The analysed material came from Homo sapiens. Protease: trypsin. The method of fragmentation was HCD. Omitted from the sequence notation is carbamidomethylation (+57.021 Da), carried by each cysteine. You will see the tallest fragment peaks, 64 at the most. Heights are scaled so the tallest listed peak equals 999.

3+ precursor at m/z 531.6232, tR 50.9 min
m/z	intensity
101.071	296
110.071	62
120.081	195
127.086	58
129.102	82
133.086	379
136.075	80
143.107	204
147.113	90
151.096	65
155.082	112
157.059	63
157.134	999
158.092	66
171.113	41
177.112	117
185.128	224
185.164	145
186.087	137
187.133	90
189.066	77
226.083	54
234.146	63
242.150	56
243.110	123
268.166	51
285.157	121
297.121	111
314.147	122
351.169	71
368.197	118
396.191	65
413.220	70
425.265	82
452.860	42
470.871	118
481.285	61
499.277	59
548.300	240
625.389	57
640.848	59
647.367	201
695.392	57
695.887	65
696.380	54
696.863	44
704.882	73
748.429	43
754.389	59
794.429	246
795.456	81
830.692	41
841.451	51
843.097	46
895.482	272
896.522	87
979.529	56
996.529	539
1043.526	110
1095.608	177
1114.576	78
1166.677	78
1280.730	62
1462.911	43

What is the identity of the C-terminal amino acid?
It is lysine (K).

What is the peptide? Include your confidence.
ALQNAVTTFVNRMK (0.99)

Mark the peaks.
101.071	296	immonium Q
110.071	62	?
120.081	195	immonium F
127.086	58	?
129.102	82	y1-H2O
133.086	379	?
136.075	80	?
143.107	204	?
147.113	90	y1
151.096	65	?
155.082	112	?
157.059	63	?
157.134	999	a2
158.092	66	int NA-CO
171.113	41	int AV
177.112	117	?
185.128	224	b2
185.164	145	?
186.087	137	int NA
187.133	90	?
189.066	77	?
226.083	54	?
234.146	63	?
242.150	56	int LQ
243.110	123	int QN
268.166	51	?
285.157	121	int NAV
297.121	111	?
314.147	122	int QNA
351.169	71	?
368.197	118	?
396.191	65	?
413.220	70	?
425.265	82	?
452.860	42	?
470.871	118	?
481.285	61	?
499.277	59	?
548.300	240	y4
625.389	57	?
640.848	59	y11++
647.367	201	y5
695.392	57	?
695.887	65	?
696.380	54	?
696.863	44	?
704.882	73	y12++
748.429	43	?
754.389	59	?
794.429	246	y6
795.456	81	?
830.692	41	?
841.451	51	?
843.097	46	?
895.482	272	y7
896.522	87	?
979.529	56	?
996.529	539	y8
1043.526	110	?
1095.608	177	y9
1114.576	78	?
1166.677	78	?
1280.730	62	?
1462.911	43	?

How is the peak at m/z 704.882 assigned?
m/z 704.882 is identified as y12++, representing the last 12 residues (QNAVTTFVNRMK), charge 2+.

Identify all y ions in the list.
y1, y4, y5, y6, y7, y8, y9, y11 and y12.